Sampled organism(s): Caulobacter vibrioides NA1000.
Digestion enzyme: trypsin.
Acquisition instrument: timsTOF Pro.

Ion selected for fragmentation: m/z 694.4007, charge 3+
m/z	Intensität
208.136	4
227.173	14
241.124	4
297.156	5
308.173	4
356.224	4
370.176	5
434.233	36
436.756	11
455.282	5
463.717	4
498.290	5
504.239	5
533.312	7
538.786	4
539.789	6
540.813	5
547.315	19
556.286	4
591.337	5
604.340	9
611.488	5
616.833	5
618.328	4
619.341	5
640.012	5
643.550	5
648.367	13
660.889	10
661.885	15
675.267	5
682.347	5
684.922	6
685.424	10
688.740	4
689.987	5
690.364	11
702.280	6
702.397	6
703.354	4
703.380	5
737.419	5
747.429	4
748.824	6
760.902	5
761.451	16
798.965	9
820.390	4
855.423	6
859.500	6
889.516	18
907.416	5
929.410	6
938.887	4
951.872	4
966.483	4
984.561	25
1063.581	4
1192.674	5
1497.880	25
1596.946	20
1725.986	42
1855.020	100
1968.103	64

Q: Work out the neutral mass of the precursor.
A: Mass (neutral) 2080.180 Da, computed as (m/z − 1.00728) × 3.

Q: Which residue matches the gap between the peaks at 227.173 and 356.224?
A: The separation is 129.051, consistent with glutamate (E) at residue mass 129.043.

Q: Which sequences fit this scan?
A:
* ILEEVERPLIQLTLSATR: high

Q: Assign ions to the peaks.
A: 227.17 is b2, 356.22 is b3, 434.23 is y4, 547.32 is y5, 648.37 is y6, 660.89 is b11^2, 684.92 is y12^2, 685.42 is y12^2+i, 688.74 is precursor-NH3^3, 761.45 is y7, 798.97 is y14^2, 859.50 is b15-NH3^2, 889.52 is y8, 984.56 is y17^2, 1192.67 is b10, 1497.88 is y13, 1596.95 is y14, 1725.99 is y15, 1855.02 is y16, 1968.10 is y17

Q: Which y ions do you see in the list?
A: y4, y5, y6, y7, y8, y12, y13, y14, y15, y16 and y17.

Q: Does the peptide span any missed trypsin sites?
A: Zero.

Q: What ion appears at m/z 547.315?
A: The ion observed at m/z 547.315 is y5. It represents the last 5 residues (LSATR), charge 1+.

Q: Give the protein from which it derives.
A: DNA-binding transcriptional regulator NtrC (ntrC, A0A0H3C8A1), residues 423 to 440.